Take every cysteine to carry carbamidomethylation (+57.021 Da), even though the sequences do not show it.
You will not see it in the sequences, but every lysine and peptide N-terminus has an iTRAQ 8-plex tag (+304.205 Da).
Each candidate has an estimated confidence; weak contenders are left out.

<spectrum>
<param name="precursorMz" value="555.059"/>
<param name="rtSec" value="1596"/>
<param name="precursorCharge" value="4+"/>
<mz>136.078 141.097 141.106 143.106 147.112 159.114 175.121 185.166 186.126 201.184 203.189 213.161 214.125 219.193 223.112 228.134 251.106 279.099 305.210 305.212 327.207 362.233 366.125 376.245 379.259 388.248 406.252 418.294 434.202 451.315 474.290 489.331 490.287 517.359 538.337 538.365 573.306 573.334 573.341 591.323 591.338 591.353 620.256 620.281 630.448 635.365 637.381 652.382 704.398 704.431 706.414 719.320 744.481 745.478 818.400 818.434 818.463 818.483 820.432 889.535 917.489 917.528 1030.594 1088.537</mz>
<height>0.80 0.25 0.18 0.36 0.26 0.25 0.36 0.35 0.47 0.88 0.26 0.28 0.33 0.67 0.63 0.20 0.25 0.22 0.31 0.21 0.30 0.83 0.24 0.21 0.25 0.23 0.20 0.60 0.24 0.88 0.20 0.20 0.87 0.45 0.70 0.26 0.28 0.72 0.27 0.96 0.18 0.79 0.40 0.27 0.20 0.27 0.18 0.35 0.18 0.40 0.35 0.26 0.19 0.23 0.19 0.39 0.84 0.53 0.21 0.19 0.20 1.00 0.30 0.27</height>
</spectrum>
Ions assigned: y1 (451.32); y2 (538.34); y3 (652.38); y7 (1088.54); b1 (362.23); b2 (490.29); b3 (591.34); b4 (704.43); b5 (818.46); b6 (917.53); b7 (1030.59); y3-NH3 (635.37); y4-NH3 (706.41); y5-H2O (820.43); b3-H2O (573.33); a6 (889.54); SYD internal (366.13); Y immonium (136.08); tag ion (305.21)
Matches:
#1 GQTLNVLVSYDANSK (confidence 0.99)
Share of listed intensity explained: 39%; Stretches of unproven order: S9-A12

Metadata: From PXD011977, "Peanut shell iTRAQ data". Origin (species): Arachis hypogaea. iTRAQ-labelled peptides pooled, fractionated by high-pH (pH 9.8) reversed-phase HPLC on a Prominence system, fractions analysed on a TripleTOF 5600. The proteins were cleaved with trypsin. MS/MS acquired on TripleTOF 5600.